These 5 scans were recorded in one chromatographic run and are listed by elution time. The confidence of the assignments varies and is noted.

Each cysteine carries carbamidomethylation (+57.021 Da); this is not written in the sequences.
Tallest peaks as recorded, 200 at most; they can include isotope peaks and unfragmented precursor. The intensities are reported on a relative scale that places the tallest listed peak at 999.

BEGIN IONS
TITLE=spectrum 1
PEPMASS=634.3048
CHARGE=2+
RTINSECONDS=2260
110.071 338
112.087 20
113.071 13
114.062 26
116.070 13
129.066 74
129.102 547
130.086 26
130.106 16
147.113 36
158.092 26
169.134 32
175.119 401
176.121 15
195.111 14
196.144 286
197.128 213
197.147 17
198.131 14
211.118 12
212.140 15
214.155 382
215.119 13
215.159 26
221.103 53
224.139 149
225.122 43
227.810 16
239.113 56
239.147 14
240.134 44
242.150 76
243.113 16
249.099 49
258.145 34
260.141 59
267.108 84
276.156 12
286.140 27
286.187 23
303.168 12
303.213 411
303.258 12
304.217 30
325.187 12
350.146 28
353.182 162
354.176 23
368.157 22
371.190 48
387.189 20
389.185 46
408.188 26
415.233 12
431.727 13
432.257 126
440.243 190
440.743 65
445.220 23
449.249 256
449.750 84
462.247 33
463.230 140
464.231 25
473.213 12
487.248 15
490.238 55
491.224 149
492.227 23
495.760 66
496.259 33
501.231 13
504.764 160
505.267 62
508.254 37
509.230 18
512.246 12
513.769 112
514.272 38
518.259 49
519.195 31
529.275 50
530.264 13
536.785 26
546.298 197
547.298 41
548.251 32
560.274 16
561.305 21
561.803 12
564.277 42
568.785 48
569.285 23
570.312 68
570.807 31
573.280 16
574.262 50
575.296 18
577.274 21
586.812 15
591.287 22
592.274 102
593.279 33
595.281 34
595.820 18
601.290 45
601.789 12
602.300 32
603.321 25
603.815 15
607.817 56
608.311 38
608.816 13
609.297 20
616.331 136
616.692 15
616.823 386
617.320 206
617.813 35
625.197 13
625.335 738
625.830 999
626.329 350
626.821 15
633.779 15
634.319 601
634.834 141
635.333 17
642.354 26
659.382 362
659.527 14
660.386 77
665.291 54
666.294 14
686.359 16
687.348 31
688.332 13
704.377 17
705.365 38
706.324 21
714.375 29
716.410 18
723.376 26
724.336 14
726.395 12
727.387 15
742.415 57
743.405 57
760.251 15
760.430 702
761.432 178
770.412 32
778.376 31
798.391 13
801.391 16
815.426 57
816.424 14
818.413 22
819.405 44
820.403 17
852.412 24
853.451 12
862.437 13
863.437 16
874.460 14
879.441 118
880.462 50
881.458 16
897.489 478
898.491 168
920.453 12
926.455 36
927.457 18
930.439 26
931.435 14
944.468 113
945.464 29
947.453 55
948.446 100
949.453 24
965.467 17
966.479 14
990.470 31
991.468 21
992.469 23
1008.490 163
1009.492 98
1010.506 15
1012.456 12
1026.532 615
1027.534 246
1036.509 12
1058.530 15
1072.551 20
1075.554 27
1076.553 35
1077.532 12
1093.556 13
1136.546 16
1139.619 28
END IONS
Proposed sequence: MKETIM(+15.99)NQEK (90%)
Theoretical neutral mass: 1266.5948 Da; Cleavages seen: 8 of 9; Observed mass: 1266.595 Da
Annotated peaks: y1+ at 147.113, y2+ at 276.156, y4+ at 518.259, y5+ at 665.291, y6+ at 778.376, y7+ at 879.441, y9+ at 1136.546, y9++ at 568.785, b2+ at 260.141, b3+ at 389.185, b4+ at 490.238, b5+ at 603.321, b8+ at 992.469, y1-H2O+ at 129.102, y1-NH3+ at 130.086, y2-H2O+ at 258.145, y3-NH3+ at 387.189, y4-NH3+ at 501.231, y6-CH4SO+ at 714.375, y7-CH4SO+ at 815.426, y8-CH4SO+ at 944.468, y8-H2O+ at 990.470, y9-CH4SO++ at 536.785, y9-NH3++ at 560.274, b2-NH3+ at 243.113, b4-NH3+ at 473.213, b6-CH4SO+ at 686.359, y1-H2O+ iso1 at 130.106, y9++ iso1 at 569.285, y5+ iso1 at 666.294, y7-CH4SO+ iso1 at 816.424, y8-CH4SO+ iso1 at 945.464, y8-H2O+ iso1 at 991.468

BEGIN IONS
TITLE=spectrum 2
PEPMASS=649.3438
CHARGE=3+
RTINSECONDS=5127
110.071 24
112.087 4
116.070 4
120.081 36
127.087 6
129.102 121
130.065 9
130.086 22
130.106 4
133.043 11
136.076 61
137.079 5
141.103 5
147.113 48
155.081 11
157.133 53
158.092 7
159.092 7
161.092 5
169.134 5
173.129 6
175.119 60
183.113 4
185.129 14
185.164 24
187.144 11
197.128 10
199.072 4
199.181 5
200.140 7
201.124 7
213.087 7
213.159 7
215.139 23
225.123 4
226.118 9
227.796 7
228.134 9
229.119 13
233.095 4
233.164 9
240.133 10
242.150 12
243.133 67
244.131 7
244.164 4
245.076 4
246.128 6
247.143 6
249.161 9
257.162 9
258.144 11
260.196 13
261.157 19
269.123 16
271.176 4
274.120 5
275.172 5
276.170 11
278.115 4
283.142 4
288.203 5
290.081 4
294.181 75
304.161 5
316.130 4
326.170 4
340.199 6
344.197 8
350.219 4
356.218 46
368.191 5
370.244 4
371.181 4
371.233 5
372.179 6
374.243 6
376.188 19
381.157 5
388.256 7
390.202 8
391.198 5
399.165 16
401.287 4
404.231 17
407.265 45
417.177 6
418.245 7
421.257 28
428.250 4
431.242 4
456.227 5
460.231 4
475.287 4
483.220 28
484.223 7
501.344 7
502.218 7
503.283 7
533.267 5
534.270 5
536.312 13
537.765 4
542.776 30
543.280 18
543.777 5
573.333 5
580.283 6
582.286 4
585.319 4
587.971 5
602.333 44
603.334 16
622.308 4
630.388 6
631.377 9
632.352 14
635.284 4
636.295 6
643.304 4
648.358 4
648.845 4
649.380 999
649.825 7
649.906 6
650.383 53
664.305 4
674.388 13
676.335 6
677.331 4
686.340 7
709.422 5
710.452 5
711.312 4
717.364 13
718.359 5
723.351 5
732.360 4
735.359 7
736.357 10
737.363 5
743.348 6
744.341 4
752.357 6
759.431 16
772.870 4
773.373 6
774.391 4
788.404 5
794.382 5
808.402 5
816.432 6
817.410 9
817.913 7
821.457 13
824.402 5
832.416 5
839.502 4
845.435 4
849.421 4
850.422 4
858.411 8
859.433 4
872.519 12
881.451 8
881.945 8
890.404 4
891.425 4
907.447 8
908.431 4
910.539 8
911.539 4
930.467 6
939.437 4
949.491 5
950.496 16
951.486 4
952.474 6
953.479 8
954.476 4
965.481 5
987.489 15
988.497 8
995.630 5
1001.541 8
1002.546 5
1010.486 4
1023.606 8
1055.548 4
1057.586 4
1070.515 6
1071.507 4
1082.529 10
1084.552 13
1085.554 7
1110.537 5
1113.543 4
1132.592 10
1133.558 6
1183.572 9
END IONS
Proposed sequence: ALKDEEKMELQ(+0.98)EIQLK (98%)
Theoretical neutral mass: 1945.0078 Da; Cleavages seen: 13 of 15; Observed mass: 1945.010 Da
Annotated peaks: y1+ at 147.113, y2+ at 260.196, y3+ at 388.256, y4+ at 501.344, y5+ at 630.388, y6+ at 759.431, y7+ at 872.519, y8+ at 1001.541, y9+ at 1132.592, y13++ at 817.410, y14++ at 881.451, y14+++ at 587.971, b2+ at 185.129, b4+ at 428.250, b6+ at 686.340, b9++ at 537.765, b12++ at 723.351, y1-H2O+ at 129.102, y1-NH3+ at 130.086, y3-H2O+ at 370.244, y3-NH3+ at 371.233, y13-H2O++ at 808.402, a2+ at 157.133, y1-H2O+ iso1 at 130.106, y13++ iso1 at 817.913, y14++ iso1 at 881.945, y8+ iso1 at 1002.546

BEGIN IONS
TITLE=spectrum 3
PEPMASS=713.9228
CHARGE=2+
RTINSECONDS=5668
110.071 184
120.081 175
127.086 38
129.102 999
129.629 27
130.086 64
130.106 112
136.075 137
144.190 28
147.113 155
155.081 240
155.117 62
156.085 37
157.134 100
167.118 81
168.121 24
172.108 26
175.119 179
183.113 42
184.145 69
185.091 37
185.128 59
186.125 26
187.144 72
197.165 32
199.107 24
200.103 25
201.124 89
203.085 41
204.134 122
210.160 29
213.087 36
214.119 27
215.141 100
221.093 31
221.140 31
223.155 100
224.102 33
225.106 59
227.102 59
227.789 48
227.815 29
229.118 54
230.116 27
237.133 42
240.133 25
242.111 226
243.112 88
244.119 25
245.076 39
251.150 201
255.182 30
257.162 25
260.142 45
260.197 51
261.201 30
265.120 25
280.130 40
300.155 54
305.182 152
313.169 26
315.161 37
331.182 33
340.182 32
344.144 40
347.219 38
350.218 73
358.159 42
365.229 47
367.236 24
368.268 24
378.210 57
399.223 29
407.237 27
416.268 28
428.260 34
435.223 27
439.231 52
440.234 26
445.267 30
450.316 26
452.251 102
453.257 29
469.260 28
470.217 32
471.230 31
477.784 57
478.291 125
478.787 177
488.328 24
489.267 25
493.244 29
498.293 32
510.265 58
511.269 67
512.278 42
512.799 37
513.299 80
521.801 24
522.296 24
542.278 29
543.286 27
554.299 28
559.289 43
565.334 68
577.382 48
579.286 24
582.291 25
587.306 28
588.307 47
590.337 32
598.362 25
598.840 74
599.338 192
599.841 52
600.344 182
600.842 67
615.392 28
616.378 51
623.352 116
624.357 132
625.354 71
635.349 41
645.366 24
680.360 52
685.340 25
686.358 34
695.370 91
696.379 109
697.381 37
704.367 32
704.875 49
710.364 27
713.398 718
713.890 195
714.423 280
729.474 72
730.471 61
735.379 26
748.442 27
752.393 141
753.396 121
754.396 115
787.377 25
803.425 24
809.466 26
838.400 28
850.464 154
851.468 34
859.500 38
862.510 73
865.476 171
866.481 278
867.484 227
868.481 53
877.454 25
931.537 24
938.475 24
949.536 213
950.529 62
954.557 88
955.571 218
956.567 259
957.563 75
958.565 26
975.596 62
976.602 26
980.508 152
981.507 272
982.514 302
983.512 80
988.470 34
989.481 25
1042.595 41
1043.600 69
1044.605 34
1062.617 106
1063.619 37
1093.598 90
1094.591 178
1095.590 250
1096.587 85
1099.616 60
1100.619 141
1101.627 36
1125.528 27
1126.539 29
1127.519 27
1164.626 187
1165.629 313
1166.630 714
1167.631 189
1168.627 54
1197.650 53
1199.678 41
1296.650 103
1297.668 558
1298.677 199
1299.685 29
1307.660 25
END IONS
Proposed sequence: KVHLVGIDIFTGK (99%)
Theoretical neutral mass: 1425.8344 Da; Cleavages seen: 10 of 12; Observed mass: 1425.831 Da
Annotated peaks: y1+ at 147.113, y2+ at 204.134, y3+ at 305.182, y4+ at 452.251, y5+ at 565.334, y6+ at 680.360, y8+ at 850.464, y9+ at 949.536, y10+ at 1062.617, y11+ at 1199.678, b3+ at 365.229, b5+ at 577.382, b8+ at 862.510, b9+ at 975.596, y1-H2O+ at 129.102, y1-NH3+ at 130.086, y2-H2O+ at 186.125, y4-NH3+ at 435.223, b2-H2O+ at 210.160, b3-H2O+ at 347.219, b7-H2O+ at 729.474, imm(H) at 110.071, imm(F) at 120.081, y1-H2O+ iso1 at 130.106, y4+ iso1 at 453.257, b7-H2O+ iso1 at 730.471, y8+ iso1 at 851.468, b9+ iso1 at 976.602, y10+ iso1 at 1063.619

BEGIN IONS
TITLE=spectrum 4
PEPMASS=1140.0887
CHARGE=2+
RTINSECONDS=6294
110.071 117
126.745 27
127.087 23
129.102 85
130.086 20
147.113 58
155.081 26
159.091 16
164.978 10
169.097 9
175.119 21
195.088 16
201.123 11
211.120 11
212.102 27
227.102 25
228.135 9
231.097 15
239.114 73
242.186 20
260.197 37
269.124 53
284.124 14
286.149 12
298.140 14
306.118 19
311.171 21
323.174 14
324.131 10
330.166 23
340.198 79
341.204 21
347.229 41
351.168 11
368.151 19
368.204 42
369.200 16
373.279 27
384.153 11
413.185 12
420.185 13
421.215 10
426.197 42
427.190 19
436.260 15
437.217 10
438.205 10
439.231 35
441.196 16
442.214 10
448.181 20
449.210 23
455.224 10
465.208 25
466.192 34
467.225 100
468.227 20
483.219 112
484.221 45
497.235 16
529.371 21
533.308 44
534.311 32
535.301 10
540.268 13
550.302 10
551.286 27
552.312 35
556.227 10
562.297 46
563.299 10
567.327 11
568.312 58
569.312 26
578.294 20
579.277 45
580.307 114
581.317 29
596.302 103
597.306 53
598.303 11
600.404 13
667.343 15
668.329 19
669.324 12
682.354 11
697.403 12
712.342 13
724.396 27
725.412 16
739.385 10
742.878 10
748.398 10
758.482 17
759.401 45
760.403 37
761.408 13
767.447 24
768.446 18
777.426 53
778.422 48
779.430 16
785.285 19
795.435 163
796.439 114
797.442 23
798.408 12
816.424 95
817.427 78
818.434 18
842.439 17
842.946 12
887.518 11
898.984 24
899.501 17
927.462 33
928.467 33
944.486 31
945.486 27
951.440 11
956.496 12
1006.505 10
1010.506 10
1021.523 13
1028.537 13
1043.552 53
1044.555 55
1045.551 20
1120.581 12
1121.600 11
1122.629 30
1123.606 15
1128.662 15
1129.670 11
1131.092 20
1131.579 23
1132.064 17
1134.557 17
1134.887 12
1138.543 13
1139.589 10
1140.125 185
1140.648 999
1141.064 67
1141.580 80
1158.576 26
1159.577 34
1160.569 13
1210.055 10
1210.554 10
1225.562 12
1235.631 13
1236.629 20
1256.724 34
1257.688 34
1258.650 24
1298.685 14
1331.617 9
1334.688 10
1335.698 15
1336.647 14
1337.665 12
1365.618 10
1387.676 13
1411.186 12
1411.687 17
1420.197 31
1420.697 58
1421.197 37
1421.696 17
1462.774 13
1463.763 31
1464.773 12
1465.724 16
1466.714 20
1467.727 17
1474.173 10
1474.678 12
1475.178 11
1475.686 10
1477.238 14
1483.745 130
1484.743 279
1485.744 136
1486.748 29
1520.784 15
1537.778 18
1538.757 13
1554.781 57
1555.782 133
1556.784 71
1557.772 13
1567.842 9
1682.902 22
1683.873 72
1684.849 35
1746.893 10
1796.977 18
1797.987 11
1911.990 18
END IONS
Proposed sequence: not identified
Observed mass: 2278.163 Da

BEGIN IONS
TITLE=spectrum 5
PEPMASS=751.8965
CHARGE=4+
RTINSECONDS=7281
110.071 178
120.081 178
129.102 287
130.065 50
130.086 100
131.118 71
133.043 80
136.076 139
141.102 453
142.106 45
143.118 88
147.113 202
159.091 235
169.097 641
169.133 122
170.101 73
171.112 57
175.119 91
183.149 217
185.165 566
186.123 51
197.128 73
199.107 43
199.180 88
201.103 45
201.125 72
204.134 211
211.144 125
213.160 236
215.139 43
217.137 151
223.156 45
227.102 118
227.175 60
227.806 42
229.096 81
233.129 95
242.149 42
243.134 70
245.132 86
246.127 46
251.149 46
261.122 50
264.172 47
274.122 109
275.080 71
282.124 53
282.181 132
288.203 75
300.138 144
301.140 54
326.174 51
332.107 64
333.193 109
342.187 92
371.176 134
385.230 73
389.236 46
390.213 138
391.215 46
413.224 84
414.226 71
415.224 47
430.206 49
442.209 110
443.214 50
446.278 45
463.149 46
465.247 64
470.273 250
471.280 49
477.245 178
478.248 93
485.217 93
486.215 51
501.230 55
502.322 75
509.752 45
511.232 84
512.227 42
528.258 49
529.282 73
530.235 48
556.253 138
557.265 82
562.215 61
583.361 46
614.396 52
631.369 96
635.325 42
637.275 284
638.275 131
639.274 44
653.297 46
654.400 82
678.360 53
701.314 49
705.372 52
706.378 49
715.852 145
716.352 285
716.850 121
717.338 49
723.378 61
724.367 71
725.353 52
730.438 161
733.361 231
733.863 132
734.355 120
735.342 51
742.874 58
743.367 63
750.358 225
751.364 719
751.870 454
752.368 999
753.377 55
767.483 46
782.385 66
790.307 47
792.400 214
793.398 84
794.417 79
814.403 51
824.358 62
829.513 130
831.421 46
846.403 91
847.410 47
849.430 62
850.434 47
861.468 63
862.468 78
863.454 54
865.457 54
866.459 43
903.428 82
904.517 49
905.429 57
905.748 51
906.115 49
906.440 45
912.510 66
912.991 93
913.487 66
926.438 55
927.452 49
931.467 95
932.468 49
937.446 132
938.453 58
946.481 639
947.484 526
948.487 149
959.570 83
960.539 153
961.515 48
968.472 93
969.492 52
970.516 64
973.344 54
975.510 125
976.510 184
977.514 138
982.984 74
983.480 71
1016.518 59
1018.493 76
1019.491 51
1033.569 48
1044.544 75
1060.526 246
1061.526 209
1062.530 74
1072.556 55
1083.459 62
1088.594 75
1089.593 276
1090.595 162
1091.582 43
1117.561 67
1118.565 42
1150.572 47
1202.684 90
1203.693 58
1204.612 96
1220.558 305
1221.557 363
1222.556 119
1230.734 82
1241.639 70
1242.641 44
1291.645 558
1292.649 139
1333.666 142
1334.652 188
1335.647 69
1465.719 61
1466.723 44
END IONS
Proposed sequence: none found
Observed mass: 3003.557 Da

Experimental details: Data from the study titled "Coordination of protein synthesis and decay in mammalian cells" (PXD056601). The sample material stems from Mus musculus. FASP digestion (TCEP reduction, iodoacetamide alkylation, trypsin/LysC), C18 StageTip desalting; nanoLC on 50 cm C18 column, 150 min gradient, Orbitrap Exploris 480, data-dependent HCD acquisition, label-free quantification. Proteins were cut into peptides with trypsin. Note that the data were acquired on Orbitrap Exploris 480 with HCD fragmentation.